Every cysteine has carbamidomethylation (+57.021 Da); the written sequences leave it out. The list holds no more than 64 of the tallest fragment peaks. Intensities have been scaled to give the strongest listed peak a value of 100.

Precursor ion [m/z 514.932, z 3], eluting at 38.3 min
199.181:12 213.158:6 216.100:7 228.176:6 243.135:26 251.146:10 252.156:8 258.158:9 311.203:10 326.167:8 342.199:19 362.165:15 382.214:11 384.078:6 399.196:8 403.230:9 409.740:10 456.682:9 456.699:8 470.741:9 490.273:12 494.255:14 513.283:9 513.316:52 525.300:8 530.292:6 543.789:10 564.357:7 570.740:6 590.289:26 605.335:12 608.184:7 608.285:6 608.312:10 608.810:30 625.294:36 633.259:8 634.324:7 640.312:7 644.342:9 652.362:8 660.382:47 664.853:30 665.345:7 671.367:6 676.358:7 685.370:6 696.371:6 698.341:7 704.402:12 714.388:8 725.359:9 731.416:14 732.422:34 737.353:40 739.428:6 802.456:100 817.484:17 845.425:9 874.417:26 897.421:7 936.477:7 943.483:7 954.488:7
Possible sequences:
1. DVIEVLHFSGAEAR [0.99]
Calculated mass: 1541.7838 Da
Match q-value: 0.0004
Protein: Cell division protein FtsX (ftsX, A0A0H3C8Q6)
Location: 202-215
Species: Caulobacter vibrioides
Precursor neutral mass: 1541.774 Da
Fragment ions: 494.255: y9²⁺; 543.789: y10²⁺; 590.289: y6; 608.312: y11²⁺; 664.853: y12²⁺; 714.388: y13²⁺; 737.353: y7; 874.417: y8
Probably mixed in: TGHTEVVLVVFDPK/3 at m/z 514.28, with 605.335: y5; 625.294: b6; 704.402: y6; 817.484: y7

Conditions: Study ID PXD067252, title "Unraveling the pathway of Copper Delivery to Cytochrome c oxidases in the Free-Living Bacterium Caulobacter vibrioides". The specimen is from Caulobacter vibrioides NA1000. Recorded for this sample: strain: NA1000; material: whole cells. Protease used: trypsin. The spectra were recorded on timsTOF Pro.